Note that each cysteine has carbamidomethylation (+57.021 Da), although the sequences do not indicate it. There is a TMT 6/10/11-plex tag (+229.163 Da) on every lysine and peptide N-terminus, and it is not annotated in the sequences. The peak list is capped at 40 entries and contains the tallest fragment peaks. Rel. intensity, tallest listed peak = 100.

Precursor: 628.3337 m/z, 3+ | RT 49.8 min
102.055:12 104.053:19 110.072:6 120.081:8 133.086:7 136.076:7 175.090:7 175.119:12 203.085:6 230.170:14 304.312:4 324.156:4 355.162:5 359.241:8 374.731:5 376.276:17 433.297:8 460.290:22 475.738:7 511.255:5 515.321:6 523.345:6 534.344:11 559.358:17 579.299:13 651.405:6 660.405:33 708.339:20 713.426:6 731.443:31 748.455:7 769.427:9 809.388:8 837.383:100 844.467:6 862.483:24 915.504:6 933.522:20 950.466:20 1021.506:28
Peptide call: FSN[Deamidated]EEIAMATVTALR
ID confidence: 0.95
Mods: deamidation on N3 | Elemental formula: C79[13C]4H136N19[15N]O27S | Calculated mass: 1881.9709 Da | Mass error: +4.4 ppm | Cleavages seen: 11 of 14 | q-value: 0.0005 | Precursor neutral mass: 1881.979 Da
Interpreted peaks: immonium E 102.055; immonium M 104.053; immonium F 120.081; int(AM-28) 175.090; y1 175.119; int(AM) 203.085; whole tag 230.170; y3 359.241; y4 460.290; y5 559.358; b3 579.299; y6 660.405; b4 708.339; y7-18 713.426; y7 731.443; a5 809.388; b5 837.383; y8-18 844.467; y8 862.483; y9-18 915.504; y9 933.522; b6 950.466; b7 1021.506

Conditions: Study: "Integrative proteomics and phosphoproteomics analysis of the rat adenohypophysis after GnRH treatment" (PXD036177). The sample originates from Rattus norvegicus. Enzymatic digestion was performed using trypsin. Acquired on Q Exactive HF with HCD.